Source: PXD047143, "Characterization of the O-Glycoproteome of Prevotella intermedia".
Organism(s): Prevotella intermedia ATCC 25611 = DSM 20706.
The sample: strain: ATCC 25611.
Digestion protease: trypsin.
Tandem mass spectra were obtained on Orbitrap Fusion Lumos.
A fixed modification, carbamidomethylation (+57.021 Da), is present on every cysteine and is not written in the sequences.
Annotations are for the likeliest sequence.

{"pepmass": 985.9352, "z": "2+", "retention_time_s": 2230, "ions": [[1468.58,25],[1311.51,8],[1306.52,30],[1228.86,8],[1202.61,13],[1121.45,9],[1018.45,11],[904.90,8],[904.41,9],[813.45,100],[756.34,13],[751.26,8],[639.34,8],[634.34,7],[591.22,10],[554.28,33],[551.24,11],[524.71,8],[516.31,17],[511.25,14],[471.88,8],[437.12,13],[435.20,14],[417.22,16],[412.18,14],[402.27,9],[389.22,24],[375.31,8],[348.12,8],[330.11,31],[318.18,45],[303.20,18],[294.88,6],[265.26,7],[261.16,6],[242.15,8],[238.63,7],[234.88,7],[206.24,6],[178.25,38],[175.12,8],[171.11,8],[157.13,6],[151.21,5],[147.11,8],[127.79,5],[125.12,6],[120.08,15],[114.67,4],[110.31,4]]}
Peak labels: 147.11 = y1 +K, 303.20 = y3 +GV, 402.27 = y4 +V, 516.31 = y5 +N, 813.45 = y8 +PAE, 1202.61 = y11 +EM[Oxidation]I, 348.12 = b3 +EAM[Oxidation], 330.11 = b3-H2O, 591.22 = b5-H2O, 751.26 = b6-H2O, 412.18 = internal PAEN, 437.12 = internal CEM[Oxidation], 511.25 = internal PAENV, 120.08 = Imm-F
Top hit: EAM[Oxidation]FNCEM[Oxidation]IPAENVGVK, good
Share of listed intensity explained: 39% | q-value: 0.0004 | Measured neutral mass: 1969.856 Da | Stretches of unproven order: E1-M3, F4-C6, E7-I9, P10-E12, G15-V16